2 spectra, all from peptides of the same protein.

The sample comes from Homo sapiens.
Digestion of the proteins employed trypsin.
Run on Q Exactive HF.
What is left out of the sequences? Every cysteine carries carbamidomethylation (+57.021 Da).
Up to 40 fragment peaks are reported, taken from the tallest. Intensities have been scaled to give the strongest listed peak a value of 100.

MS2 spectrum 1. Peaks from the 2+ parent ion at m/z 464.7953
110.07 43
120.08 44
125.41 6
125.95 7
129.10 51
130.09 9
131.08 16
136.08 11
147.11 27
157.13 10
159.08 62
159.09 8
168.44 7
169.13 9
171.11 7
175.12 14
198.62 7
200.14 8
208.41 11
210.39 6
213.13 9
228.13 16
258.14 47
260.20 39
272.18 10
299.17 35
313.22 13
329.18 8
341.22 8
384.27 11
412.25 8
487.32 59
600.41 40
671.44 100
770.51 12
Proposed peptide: TGVAIGGIIK (confidence 0.99)
What each peak is: y1-H2O+ at 129.10, y1-NH3+ at 130.09, a2+ at 131.08, y1+ at 147.11, b2+ at 159.08, internal-VA at 171.11, internal-GVA at 228.13, b3+ at 258.14, y2+ at 260.20, internal-AIGG at 299.17, b4+ at 329.18, internal-GVAI at 341.22, y5+ at 487.32, y6+ at 600.41, y7+ at 671.44, y8+ at 770.51

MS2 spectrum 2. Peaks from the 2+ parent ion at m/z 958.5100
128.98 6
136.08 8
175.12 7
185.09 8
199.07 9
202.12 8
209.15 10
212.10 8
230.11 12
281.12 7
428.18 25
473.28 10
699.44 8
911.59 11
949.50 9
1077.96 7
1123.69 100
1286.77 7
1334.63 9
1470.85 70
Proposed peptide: QTSEPSYPDVILIAINR (confidence 0.99)
What each peak is: imm Y at 136.08, y1+ at 175.12, internal-PS at 185.09, a2+ at 202.12, b2-H2O+ at 212.10, b2+ at 230.11, b4-H2O+ at 428.18, y4+ at 473.28, y6+ at 699.44, y8+ at 911.59, p-H2O++ at 949.50, y10+ at 1123.69, y11+ at 1286.77, y13+ at 1470.85

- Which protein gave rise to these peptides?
  Unconventional myosin-VIIb (MYO7B, Q6PIF6).